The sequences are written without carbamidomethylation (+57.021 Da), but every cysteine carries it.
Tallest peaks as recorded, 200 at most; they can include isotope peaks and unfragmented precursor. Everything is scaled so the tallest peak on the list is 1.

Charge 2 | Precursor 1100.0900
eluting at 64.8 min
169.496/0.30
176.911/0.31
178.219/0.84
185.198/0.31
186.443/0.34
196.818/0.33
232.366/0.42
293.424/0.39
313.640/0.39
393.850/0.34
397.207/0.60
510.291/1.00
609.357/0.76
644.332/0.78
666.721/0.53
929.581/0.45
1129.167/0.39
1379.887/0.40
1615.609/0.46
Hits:
1) (-17.03)-QTALIVLLAQMGSFVPADSVR (low)
Explained peaks:
644.332 → y6
397.207 → b4
510.291 → b5
609.357 → b6

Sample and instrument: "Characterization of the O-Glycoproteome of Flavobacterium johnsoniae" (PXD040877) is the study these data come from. Species of origin: Flavobacterium johnsoniae UW101. Recorded for this sample: strain: UW101; material: soluble fraction; extract: SDS-PAGE gel bands, trypsin digest. Enzyme used for proteolysis: trypsin. Which instrument? Orbitrap Fusion Lumos.